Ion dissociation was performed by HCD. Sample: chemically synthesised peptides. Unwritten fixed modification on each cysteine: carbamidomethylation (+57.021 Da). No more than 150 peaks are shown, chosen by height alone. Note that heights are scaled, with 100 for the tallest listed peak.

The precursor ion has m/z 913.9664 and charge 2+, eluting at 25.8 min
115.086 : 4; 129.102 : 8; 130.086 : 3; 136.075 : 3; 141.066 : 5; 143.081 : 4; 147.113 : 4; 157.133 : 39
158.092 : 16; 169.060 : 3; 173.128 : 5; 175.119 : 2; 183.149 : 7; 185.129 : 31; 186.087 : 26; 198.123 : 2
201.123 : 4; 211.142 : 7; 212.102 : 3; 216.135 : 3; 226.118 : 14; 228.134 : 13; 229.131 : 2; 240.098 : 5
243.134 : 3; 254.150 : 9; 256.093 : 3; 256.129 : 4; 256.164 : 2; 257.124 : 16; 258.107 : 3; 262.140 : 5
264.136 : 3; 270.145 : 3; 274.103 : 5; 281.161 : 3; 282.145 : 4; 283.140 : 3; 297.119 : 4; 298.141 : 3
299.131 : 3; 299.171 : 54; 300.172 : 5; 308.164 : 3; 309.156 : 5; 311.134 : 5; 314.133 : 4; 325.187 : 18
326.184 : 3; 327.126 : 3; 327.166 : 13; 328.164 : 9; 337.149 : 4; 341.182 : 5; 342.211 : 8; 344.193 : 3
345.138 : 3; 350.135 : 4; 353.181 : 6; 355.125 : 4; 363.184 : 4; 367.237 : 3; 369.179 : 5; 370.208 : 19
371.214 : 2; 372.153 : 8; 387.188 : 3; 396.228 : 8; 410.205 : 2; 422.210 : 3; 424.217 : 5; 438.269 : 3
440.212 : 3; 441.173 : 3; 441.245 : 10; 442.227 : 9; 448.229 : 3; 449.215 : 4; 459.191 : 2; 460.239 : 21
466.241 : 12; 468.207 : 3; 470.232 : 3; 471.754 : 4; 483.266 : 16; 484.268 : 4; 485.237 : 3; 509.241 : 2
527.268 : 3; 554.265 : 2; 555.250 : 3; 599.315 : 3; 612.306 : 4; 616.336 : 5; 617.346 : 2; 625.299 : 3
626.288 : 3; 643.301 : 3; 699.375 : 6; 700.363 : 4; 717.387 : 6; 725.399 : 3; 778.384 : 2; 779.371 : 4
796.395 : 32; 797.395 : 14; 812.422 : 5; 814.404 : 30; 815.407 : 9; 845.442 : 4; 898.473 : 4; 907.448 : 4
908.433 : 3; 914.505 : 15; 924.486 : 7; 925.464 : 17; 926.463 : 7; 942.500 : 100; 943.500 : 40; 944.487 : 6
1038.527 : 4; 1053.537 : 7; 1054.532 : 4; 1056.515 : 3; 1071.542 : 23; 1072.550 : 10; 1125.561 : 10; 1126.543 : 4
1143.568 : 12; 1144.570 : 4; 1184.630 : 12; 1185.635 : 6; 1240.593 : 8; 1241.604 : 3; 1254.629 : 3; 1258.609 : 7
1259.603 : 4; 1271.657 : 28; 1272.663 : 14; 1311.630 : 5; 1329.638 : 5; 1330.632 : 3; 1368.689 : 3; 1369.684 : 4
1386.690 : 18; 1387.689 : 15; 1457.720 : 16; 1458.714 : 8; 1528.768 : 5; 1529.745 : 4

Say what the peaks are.
int(AA-CO) (115.09) | y1-H2O (129.10) | y1-NH3 (130.09) | int(AA) (143.08) | y1 (147.11) | a2 (157.13) | int(NA-CO) (158.09) | int(SL-CO) (173.13) | b2 (185.13) | int(NA) (186.09) | int(PQ-CO) (198.12) | int(SL) (201.12) | int(PQ) (226.12) | int(LN) (228.13) | int(LE) (243.13) | int(ADS-H2O) (256.09) | int(NAA) (257.12) | int(AAD) (258.11) | y2 (262.14) | int(ADS) (274.10) | b3-H2O (281.16) | b3-NH3 (282.15) | b3 (299.17) | b3 13C (300.17) | int(PQT-H2O) (309.16) | int(PTD) (314.13) | int(PQT) (327.17) | a4 (342.21) | int(AADS) (345.14) | b4-NH3 (353.18) | y3 (363.18) | b4 (370.21) | b4 13C (371.21) | int(NAAD) (372.15) | int(ADSL) (387.19) | b5-NH3 (424.22) | b5 (441.25) | y4-H2O (442.23) | y4 (460.24) | int(RPTD) (470.23) | y8^2 (471.75) | int(PQTR) (483.27) | int(PQTR) 13C (484.27) | y9-H2O^2 (527.27) | y5-NH3 (599.32) | y5 (616.34) | b7-H2O (625.30) | b7 (643.30) | y6-H2O (699.38) | y6-NH3 (700.36) | y6 (717.39) | y7 (845.44) | y8-H2O (924.49) | y8 (942.50) | y8 13C (943.50) | y9-H2O (1053.54) | y9-H2O 13C (1054.53) | y9 (1071.54) | y9 13C (1072.55) | y10 (1184.63) | y10 13C (1185.64) | y11-NH3 (1254.63) | y11 (1271.66) | y11 13C (1272.66) | y12 (1386.69) | y12 13C (1387.69) | y13 (1457.72) | y13 13C (1458.71) | y14 (1528.77)

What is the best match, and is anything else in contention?
ALNAADSLEPQTRPTDK (high, 99%)